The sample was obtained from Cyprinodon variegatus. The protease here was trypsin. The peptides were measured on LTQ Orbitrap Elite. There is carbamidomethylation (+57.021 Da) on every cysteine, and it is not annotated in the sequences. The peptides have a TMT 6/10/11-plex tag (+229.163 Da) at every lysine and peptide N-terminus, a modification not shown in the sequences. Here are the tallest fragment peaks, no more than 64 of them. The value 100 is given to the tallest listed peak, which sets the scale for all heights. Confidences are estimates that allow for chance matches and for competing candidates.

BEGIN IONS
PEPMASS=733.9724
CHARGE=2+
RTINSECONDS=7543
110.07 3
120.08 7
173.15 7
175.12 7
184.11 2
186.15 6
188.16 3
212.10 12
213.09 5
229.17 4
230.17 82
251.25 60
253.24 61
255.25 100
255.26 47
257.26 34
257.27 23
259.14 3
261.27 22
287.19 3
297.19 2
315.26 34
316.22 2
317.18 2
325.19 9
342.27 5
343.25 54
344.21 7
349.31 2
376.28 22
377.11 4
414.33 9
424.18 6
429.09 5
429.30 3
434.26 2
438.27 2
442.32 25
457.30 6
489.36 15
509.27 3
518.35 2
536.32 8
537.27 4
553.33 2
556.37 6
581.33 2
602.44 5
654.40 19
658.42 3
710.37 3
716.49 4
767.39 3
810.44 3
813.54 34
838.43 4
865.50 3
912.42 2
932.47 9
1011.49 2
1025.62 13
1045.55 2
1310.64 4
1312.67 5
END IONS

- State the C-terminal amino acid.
  Lysine, i.e. K.

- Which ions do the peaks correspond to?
  376.28 → y1
489.36 → y2
602.44 → y3
716.49 → y4
813.54 → y5
1025.62 → y7
343.25 → b1
442.32 → b2
654.40 → b4
865.50 → b6
315.26 → a1
414.33 → a2
325.19 → internal PNI
424.18 → internal PDPN
438.27 → internal PNII
537.27 → internal PDPNI
230.17 → tag ion

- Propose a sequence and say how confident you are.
  IVPDPNIIK
Match probability: 99%
Likely interfering peptide: GFFEGAIAAK, 2+, precursor 734.93. Ions: b2 434.26, y3 518.35, b3 581.33, b4 710.37, b5 767.39, b6 838.43